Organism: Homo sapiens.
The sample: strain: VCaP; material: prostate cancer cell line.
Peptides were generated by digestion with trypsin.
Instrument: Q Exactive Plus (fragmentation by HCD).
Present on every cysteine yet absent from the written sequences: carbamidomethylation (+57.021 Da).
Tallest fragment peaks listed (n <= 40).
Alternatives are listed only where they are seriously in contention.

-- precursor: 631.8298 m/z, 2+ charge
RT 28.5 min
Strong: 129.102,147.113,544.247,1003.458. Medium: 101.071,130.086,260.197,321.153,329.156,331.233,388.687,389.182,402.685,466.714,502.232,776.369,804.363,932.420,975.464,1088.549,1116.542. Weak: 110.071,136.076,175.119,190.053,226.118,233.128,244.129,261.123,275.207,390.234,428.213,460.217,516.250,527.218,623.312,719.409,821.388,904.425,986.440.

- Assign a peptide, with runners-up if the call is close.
  RGDSQPYQALK 0.99

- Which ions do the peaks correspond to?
  y1 +K: 147.11
y2 +L: 260.20
y3 +A: 331.23
y6 +PYQ: 719.41
b3 +RGD: 329.16
b5 +SQ: 544.25
b6++ +P: 321.15
b7 +Y: 804.36
b7++: 402.69
b8 +Q: 932.42
b8++: 466.71
b9 +A: 1003.46
b9++: 502.23
b10 +L: 1116.54
y1-H2O: 129.10
y1-NH3: 130.09
b5-NH3: 527.22
b9-NH3: 986.44
a5: 516.25
a7: 776.37
a8: 904.43
a9: 975.46
a10: 1088.55
precursor-NH3++: 623.31
internal-QP: 226.12
internal-PY-CO: 233.13
internal-PY: 261.12
internal-QPY: 389.18
internal-PYQA: 460.22
imm(Q): 101.07
imm(Y): 136.08

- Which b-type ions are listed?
  b3, b5, b6, b7, b8, b9 and b10.

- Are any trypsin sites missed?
  1 missed: after R1.

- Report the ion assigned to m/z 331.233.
  The signal at m/z 331.233 corresponds to y3, namely the last 3 residues (ALK), charge 1+.